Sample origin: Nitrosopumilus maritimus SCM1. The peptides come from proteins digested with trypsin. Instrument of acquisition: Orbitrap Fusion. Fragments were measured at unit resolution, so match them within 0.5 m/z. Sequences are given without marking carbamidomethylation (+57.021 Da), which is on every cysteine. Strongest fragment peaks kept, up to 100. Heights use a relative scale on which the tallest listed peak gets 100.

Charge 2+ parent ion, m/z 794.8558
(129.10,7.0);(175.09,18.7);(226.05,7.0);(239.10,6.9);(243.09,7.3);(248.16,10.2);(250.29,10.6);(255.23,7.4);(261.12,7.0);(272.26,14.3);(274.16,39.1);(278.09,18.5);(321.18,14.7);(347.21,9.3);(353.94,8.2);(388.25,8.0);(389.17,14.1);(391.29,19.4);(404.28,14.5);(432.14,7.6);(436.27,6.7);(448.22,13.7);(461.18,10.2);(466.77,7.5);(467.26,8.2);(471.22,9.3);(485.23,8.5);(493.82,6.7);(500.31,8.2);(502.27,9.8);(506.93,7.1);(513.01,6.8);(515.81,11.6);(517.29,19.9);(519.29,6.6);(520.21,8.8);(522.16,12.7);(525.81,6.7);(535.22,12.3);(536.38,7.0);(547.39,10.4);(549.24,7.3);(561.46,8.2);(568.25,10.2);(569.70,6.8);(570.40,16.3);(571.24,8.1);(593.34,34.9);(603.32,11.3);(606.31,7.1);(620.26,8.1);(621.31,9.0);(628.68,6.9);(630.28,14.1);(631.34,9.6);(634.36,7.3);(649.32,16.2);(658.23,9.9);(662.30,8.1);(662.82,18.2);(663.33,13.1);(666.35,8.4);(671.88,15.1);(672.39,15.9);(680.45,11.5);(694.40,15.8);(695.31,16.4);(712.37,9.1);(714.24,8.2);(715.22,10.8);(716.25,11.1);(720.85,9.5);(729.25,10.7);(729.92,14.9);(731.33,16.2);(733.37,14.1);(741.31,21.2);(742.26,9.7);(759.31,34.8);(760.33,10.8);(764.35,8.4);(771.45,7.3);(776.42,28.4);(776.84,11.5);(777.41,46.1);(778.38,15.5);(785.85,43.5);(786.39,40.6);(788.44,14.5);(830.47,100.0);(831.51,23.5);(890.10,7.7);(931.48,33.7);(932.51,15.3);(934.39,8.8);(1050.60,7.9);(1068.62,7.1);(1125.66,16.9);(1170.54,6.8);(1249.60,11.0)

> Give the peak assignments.
| m/z | ion |
|---|---|
| 175.09 | y1 +R |
| 272.26 | y2 +P |
| 471.22 | y4 +QA |
| 570.40 | y5 +V |
| 733.37 | y6 +Y |
| 830.47 | y7 +P |
| 931.48 | y8 +T |
| 1068.62 | y9 +H |
| 1125.66 | y10 +G |
| 671.88 | y12++ +GC |
| 658.23 | b6 |
| 759.31 | b7 +T |
| 255.23 | y2-NH3 |
| 1050.60 | y9-H2O |
| 525.81 | y9-H2O++ |
| 634.36 | y11-H2O++ |
| 741.31 | b7-H2O |
| 436.27 | a4 |
| 630.28 | a6 |
| 731.33 | a7 |
| 785.85 | precursor-H2O++ |
| 571.24 | y5 13C |
| 742.26 | b7-H2O 13C |
| 760.33 | b7 13C |
| 831.51 | y7 13C |
| 932.51 | y8 13C |

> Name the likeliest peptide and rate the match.
MDGCGHTPYVQAPR
Match confidence: firm, 99%

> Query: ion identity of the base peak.
The annotation at m/z 830.47 is y7, which stands for the last 7 residues (PYVQAPR), charge 1+.

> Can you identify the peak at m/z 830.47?
Identity of m/z 830.47: y7 - the last 7 residues (PYVQAPR), charge 1+.

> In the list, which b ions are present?
b6 and b7.